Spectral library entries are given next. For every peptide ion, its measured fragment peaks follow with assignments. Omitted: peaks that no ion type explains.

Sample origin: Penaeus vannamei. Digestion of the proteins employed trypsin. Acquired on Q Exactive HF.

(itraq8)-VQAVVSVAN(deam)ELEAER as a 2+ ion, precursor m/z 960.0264
112.087 8 immonium R-NH3
158.093 8 y1-NH3
175.119 100 y1
375.198 11 y3
376.285 10 a1
404.277 56 b1
532.337 23 b2
603.375 24 b3
617.319 10 y5
702.440 18 b4
728.354 5 y6-H2O
746.368 55 y6
801.512 8 b5
861.388 17 y7
932.428 11 y8
969.585 5 b7-H2O
1118.535 12 y10
1217.606 12 y11
1316.665 6 y12
1387.694 8 y13
1498.753 7 y14-NH3
1515.777 10 y14
Confidence: 99%

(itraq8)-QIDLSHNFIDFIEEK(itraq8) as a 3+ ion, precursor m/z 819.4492
110.071 55 immonium H
201.123 6 int. LS
229.119 12 int. ID
234.123 5 int. NF-CO
252.110 7 int. HN
262.119 7 int. NF
376.187 5 int. FID
433.265 22 b1
451.313 43 y1
490.774 15 b6-H2O++
499.780 27 b6++
546.351 9 b2
556.801 100 b7++
580.357 20 y2
630.335 46 b8++
661.378 28 b3
672.874 6 y8++
686.876 11 b9++
691.391 7 y3-H2O
709.399 28 y3
735.880 10 b10-NH3++
744.390 50 b10++
774.465 13 b4
822.482 17 y4
843.486 13 b5-H2O
861.497 26 b5
969.551 13 y5
998.554 5 b6
1084.578 21 y6
1197.660 10 y7
Confidence: 99%

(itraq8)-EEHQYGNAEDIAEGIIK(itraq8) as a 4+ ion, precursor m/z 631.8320
102.055 9 immonium E
110.072 7 immonium H
136.076 5 immonium Y
187.071 3 int. EG
201.087 8 int. AE
282.701 6 y2++
414.708 10 b4++
434.248 6 b1
451.313 60 y1
496.238 5 b5++
524.752 5 b6++
563.295 6 b2
564.397 45 y2
581.773 18 b7++
617.290 20 b8++
681.813 14 b9++
700.349 6 b3
730.321 5 b10-H2O++
730.814 14 b10-NH3++
734.504 10 y4
739.327 100 b10++
795.869 12 b11++
828.413 8 b4
831.392 6 b12++
863.550 4 y5
991.473 3 b5
Confidence: 99%

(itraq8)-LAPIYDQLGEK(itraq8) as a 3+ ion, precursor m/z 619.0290
101.071 14 immonium Q
102.056 9 immonium E
136.076 94 immonium Y
305.209 41 intact tag
407.156 11 int. YDQ
418.294 71 b1
451.315 93 y1
489.331 100 b2
562.350 11 y2-H2O
580.359 16 y2
637.380 81 y3
671.477 9 a4
699.467 60 b4
750.463 19 y4
862.529 14 b5
977.557 11 b6
1105.618 17 b7
Confidence: 99%